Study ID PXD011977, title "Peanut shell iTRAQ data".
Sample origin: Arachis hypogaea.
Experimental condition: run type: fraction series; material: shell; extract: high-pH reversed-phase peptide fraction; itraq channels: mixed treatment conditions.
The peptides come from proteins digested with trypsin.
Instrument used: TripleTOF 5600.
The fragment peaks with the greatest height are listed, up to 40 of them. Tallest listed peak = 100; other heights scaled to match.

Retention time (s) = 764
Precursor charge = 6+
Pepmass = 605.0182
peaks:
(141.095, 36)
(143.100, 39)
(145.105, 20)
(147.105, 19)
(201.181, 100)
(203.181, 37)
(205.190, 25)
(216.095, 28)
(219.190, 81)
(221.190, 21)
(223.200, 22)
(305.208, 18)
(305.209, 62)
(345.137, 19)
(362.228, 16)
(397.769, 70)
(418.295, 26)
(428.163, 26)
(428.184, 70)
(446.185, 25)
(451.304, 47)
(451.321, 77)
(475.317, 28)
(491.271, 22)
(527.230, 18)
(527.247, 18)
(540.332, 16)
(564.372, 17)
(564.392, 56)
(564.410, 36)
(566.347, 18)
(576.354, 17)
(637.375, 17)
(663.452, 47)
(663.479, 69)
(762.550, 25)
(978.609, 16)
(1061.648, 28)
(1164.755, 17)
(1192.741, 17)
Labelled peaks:
451.32  y1
397.77  b2²⁺
305.21  whole tag
1061.65  b5-H2O
566.35  y2
1192.74  b6
637.38  y3
978.61  b4
540.33  b5²⁺
362.23  b1
Top candidate: [iTRAQ8plex]-GK[iTRAQ8plex]PSTLVDK[iTRAQ8plex]DEGPGK[iTRAQ8plex]FDADK[iTRAQ8plex]
Confidence: probable
PTMs: an iTRAQ 8-plex tag on the N-terminus, an iTRAQ 8-plex tag on K2, an iTRAQ 8-plex tag on K9, an iTRAQ 8-plex tag on K15 and an iTRAQ 8-plex tag on K20 | Elemental formula: C126[13C]35H266N39[15N]5O48 | Mass error: -2.7 ppm | Explained intensity: 25% | Cleavages seen: 8 of 19 | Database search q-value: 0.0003 | Protein: Acetoacetyl-coenzyme A thiolase (ACAT, A0A0R4UZT6) | Position in protein: 219-238 | Measured neutral mass: 3624.066 Da